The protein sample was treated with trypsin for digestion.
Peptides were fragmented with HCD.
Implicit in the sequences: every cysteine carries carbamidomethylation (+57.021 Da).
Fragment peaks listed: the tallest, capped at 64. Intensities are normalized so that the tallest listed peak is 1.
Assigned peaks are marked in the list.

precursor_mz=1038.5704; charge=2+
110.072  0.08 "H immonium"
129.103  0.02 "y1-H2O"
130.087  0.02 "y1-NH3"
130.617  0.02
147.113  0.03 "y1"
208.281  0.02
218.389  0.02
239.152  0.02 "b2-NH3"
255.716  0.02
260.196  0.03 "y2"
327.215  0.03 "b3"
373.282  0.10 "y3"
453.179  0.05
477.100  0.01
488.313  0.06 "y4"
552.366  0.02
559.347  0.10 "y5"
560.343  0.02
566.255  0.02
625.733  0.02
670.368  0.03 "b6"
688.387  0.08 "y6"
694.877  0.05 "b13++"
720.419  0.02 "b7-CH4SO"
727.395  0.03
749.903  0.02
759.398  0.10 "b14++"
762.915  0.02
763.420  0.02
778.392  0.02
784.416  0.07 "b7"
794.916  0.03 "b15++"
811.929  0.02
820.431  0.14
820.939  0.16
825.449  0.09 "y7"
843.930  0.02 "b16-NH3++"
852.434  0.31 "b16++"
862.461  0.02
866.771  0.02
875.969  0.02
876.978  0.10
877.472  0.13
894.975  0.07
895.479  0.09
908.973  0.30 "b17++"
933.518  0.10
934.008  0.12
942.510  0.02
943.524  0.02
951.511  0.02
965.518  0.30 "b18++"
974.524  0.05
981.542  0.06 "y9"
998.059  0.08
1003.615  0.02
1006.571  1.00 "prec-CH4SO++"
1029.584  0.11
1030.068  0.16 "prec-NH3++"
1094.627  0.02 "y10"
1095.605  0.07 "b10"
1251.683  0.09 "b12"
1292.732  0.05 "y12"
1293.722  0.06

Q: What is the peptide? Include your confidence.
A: VRAPM(+15.99)VNPTLGVHEADLLK
ID confidence: high, 99%